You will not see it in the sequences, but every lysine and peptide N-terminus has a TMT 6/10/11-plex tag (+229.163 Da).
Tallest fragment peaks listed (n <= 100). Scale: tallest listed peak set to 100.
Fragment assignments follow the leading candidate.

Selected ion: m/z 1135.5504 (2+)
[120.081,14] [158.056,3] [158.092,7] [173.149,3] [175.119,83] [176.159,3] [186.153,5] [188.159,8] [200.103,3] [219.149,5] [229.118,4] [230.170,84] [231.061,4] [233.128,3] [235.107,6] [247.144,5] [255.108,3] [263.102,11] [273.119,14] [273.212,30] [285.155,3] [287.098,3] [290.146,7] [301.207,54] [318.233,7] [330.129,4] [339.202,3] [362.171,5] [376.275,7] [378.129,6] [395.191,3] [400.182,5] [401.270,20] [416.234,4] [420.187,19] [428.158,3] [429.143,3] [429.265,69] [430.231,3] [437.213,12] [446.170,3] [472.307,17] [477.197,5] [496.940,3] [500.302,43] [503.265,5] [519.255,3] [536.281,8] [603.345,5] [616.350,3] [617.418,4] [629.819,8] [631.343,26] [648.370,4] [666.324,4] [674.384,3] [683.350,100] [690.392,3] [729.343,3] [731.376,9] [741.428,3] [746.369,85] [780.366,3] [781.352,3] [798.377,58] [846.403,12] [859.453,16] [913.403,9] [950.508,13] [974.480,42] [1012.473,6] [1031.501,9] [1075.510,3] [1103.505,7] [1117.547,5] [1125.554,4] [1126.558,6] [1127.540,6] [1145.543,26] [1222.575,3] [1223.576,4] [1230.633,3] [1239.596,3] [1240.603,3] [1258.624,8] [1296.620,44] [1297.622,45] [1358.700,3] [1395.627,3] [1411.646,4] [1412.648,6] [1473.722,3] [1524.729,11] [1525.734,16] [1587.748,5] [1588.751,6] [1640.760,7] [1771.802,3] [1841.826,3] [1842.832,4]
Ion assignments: {"175.119": "y1 +R", "290.146": "y2 +D", "437.213": "y3 +F", "536.281": "y4 +V", "683.350": "y5 +F", "798.377": "y6 +D", "913.403": "y7 +D", "1012.473": "y8 +V", "1125.554": "y9 +L", "1239.596": "y10 +N", "1296.620": "y11 +G", "1411.646": "y12 +D", "1524.729": "y13 +L", "1841.826": "y16 +AMD", "301.207": "b1 +A", "429.265": "b2 +Q", "500.302": "b3 +A", "631.343": "b4 +M", "746.369": "b5 +D", "859.453": "b6 +L", "974.480": "b7 +D", "1031.501": "b8 +G", "1145.543": "b9 +N", "1258.624": "b10 +L", "1587.748": "b13 +VDD", "158.092": "y1-NH3", "273.119": "y2-NH3", "420.187": "y3-NH3", "519.255": "y4-NH3", "666.324": "y5-NH3", "780.366": "y6-H2O", "781.352": "y6-NH3", "1222.575": "y10-NH3", "729.343": "b5-NH3", "1127.540": "b9-H2O", "273.212": "a1", "401.270": "a2", "472.307": "a3", "603.345": "a4", "1117.547": "a9", "1230.633": "a10", "200.103": "internal QA", "219.149": "internal FV-CO", "229.118": "internal DL", "231.061": "internal DD", "235.107": "internal DF-CO", "247.144": "internal FV", "263.102": "internal DF", "285.155": "internal GNL", "287.098": "internal DGN", "330.129": "internal VDD", "362.171": "internal DFV", "378.129": "internal DDF", "400.182": "internal LDGN", "446.170": "internal QAMD", "477.197": "internal VDDF", "120.081": "immonium F", "230.170": "intact tag", "1223.576": "y10-NH3 iso1", "1240.603": "y10 iso1", "1297.622": "y11 iso1", "1412.648": "y12 iso1", "1525.734": "y13 iso1", "1588.751": "b13 iso1", "1842.832": "y16 iso1"}
Top hit: AQAMDLDGNLVDDFVFDR (99%)
Modifications: only the fixed ones | Theoretical neutral mass: 2269.0888 Da | Precursor error: -1.1 ppm | Source protein: L-2-hydroxyglutarate dehydrogenase, mitochondrial (L2HGDH, Q9VJ28) | Location: 394-411 | Taxon: Drosophila melanogaster

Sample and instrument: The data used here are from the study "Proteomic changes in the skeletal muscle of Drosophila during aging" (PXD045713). Sample from Drosophila melanogaster. Recorded for this sample: run type: fraction series; strain: w1118; material: thorax (skeletal muscle), male; mixed conditions: age 1 week and 8 weeks; fraction: 8. Digestion protease: trypsin. The spectra come from Orbitrap Fusion, and fragmentation was by HCD.